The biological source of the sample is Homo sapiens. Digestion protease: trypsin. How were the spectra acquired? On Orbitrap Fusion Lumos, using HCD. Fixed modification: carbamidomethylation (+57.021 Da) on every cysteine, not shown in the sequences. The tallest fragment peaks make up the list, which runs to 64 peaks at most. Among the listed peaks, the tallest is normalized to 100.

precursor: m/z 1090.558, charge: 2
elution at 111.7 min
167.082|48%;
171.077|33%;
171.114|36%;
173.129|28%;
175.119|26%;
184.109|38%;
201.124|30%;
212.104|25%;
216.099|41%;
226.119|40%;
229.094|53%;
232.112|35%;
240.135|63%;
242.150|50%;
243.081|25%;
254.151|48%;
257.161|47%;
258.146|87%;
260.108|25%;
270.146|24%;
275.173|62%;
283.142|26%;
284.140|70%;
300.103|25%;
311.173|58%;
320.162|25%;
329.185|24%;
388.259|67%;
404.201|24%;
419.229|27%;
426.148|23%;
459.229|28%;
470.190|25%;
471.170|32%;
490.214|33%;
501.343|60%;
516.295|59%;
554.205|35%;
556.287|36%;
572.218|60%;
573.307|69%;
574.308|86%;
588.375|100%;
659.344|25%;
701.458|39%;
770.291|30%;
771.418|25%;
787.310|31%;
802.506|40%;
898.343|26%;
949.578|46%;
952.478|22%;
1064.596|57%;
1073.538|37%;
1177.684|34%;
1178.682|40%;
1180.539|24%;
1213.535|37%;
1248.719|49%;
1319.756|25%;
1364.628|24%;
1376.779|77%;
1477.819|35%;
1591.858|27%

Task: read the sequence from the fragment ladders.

The 2+ precursor ion, m/z 1090.558, has neutral mass 2179.101 Da.

Here is the y series, read from the C-terminus and starting from water plus a proton (19.018):
y2 275.173: +256.155 = maybe K + Q; order not shown
y3 388.259: +113.086 = L/I
y4 501.343: +113.084 = L/I
y5 588.375: +87.032 = S
y6 701.458: +113.083 = L/I
y7 802.506: +101.048 = T
y8 949.578: +147.072 = F
y9 1064.596: +115.018 = tentatively D
y10 1177.684: +113.088 = L/I
y11 1248.719: +71.035 = A
y12 1319.756: +71.037 = A
y13 1376.779: +57.023 = G
y14 1477.819: +101.040 = T
y15 1591.858: +114.039 = N
The whole peptide (MH+) lies 588.25 above the last y ion, matching a gap that this step does not resolve

Putting the steps together: <588.25>NTGAAL<115.018>FTLSLL<256.155>. This is not a full sequence. L stands for leucine or isoleucine, which have the same mass.

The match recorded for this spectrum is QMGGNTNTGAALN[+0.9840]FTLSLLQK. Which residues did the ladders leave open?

588.25 Da is QMGGNT, whose residues add up to 588.233.
115.018 Da is N[+0.9840], whose residues add up to 115.027.
256.155 Da is QK, whose residues add up to 256.154.
The whole peptide comes to 2179.094 Da, against 2179.101 measured.

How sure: firm, 99%
What each peak is:
| m/z | ion |
|---|---|
| 275.17 | y2 |
| 388.26 | y3 |
| 501.34 | y4 |
| 588.38 | y5 |
| 701.46 | y6 |
| 802.51 | y7 |
| 949.58 | y8 |
| 1064.60 | y9 |
| 1177.68 | y10 |
| 1248.72 | y11 |
| 1319.76 | y12 |
| 1376.78 | y13 |
| 1477.82 | y14 |
| 1591.86 | y15 |
| 260.11 | b2 |
| 257.16 | y2-H2O |
| 258.15 | y2-NH3 |
| 952.48 | y19-NH3(2+) |
| 243.08 | b2-NH3 |
| 300.10 | b3-NH3 |
| 470.19 | b5-H2O |
| 471.17 | b5-NH3 |
| 572.22 | b6-NH3 |
| 787.31 | b8-NH3 |
| 1213.54 | b13-H2O |
| 232.11 | a2 |
| 173.13 | int. LS-CO |
| 201.12 | int. LS |
| 216.10 | int. NT |
| 229.09 | int. GGN |
| 242.15 | int. LQ |
| 1178.68 | y10 iso1 |